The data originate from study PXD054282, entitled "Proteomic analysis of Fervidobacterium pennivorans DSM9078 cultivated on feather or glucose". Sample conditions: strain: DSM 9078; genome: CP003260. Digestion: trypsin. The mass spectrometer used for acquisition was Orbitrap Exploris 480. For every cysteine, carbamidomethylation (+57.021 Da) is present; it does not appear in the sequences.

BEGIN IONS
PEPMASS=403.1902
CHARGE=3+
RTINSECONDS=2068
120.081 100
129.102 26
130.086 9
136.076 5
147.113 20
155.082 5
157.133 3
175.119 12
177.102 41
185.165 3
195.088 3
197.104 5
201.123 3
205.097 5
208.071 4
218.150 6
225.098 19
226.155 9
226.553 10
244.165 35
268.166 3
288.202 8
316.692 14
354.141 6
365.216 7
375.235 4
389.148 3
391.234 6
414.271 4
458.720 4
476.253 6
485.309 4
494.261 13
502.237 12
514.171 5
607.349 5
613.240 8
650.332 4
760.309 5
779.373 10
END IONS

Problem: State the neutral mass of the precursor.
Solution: 1206.549 Da, which is the difference m/z − 1.00728 multiplied by 3.

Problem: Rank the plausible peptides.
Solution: GFSHECVFPK (prob. 99%)

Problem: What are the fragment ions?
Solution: 147.113 y1; 244.165 y2; 391.234 y3; 650.332 y5; 779.373 y6; 458.720 y7(2+); 502.237 y8(2+); 205.097 b2; 129.102 y1-18; 130.086 y1-17; 226.155 y2-18; 177.102 a2; 197.104 internal-SH-28; 225.098 internal-SH; 354.141 internal-SHE; 389.148 internal-ECV; 514.171 internal-SHEC; 120.081 imm F